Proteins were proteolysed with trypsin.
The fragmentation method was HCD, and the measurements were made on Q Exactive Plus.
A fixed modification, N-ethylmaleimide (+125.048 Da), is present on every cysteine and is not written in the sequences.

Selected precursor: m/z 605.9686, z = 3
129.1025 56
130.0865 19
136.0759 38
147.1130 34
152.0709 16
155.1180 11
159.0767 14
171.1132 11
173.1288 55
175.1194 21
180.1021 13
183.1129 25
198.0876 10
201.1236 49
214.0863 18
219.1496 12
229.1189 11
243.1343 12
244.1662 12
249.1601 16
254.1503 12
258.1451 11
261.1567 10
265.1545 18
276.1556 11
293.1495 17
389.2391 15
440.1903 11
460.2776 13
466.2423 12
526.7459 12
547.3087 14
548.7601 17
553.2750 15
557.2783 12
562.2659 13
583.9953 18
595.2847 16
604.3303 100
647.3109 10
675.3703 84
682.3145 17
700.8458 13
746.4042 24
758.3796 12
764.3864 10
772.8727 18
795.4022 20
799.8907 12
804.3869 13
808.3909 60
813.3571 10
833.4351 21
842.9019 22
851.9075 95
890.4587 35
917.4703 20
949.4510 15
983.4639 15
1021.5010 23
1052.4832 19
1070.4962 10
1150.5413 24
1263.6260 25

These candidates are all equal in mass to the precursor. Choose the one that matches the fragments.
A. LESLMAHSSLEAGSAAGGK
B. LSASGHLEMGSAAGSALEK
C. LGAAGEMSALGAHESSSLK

Answer: B (LSASGHLEMGSAAGSALEK).

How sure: secure
What each peak is: y(1)+ (147.1130), y(2)+ (276.1556), y(3)+ (389.2391), y(4)+ (460.2776), y(5)+ (547.3087), y(6)+ (604.3303), y(7)+ (675.3703), y(8)+ (746.4042), y(9)+ (833.4351), y(10)+ (890.4587), y(11)+ (1021.5010), y(12)+ (1150.5413), y(13)+ (1263.6260), y(14)++ (700.8458), y(16)++ (772.8727), y(17)++ (808.3909), y(18)++ (851.9075), b(2)+ (201.1236), b(6)+ (553.2750), b(8)+ (795.4022), b(10)+ (983.4639), b(11)+ (1070.4962), y(1)-H2O+ (129.1025), y(1)-NH3+ (130.0865), y(2)-H2O+ (258.1451), y(5)-H2O++ (265.1545), y(18)-H2O++ (842.9019), b(2)-H2O+ (183.1129), b(3)-H2O+ (254.1503), b(11)-H2O+ (1052.4832), b(11)-H2O++ (526.7459), b(12)-H2O++ (562.2659), a(2)+ (173.1288), a(3)+ (244.1662), SA internal (159.0767), LE internal (243.1343)